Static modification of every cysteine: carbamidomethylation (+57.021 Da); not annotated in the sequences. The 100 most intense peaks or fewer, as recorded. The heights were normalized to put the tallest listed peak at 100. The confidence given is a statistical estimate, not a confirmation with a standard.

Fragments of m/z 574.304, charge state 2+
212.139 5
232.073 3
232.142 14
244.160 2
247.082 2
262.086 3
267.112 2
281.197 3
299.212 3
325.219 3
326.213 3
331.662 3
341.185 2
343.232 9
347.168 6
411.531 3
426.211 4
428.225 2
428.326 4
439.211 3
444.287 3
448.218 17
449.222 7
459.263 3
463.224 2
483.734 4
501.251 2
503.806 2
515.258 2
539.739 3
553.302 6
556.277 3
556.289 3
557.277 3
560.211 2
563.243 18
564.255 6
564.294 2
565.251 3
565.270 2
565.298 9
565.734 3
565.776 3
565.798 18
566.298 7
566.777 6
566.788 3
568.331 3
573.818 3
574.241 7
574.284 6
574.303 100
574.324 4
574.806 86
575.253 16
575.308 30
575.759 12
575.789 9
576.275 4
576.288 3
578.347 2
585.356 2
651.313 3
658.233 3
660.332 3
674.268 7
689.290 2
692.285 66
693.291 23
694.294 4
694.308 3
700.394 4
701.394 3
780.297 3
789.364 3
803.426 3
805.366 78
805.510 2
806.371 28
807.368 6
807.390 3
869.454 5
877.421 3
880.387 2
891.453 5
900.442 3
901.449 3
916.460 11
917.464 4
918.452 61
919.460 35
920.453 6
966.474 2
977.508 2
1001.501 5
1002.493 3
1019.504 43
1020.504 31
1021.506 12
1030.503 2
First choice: KTILEDSEGR - almost certain
Calculated monoisotopic mass: 1146.5881 Da; Explained intensity: 77%; Cleavages seen: 7 of 9; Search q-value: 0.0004; Order taken from the database: S7-E8, G9-R10
Fragment annotation: 232.14 = y2 | 448.22 = y4 | 563.24 = y5 | 692.29 = y6 | 805.37 = y7 | 918.45 = y8 | 1019.50 = y9 | 343.23 = b3 | 585.36 = b5 | 700.39 = b6 | 916.46 = b8 | 674.27 = y6-H2O | 900.44 = y8-H2O | 1001.50 = y9-H2O | 501.25 = y9-H2O^2 | 212.14 = b2-H2O | 325.22 = b3-H2O | 326.21 = b3-NH3 | 568.33 = b5-NH3 | 565.30 = prec-H2O^2 | 565.80 = prec-NH3^2 | 574.30 = prec^2 | 449.22 = y4 iso1 | 566.30 = prec-NH3^2 iso1 | 574.81 = prec^2 iso1 | 575.31 = prec^2 iso2 | 693.29 = y6 iso1 | 694.29 = y6 iso2 | 701.39 = b6 iso1 | 806.37 = y7 iso1 | 807.37 = y7 iso2 | 901.45 = y8-H2O iso1 | 917.46 = b8 iso1 | 919.46 = y8 iso1 | 1020.50 = y9 iso1 | 1021.51 = y9 iso2

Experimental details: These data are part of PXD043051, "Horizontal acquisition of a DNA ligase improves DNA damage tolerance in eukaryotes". Biological source: Adineta vaga. Experimental condition: material: whole animal soluble protein extract. Proteolysis was carried out with trypsin. Acquired on timsTOF Pro.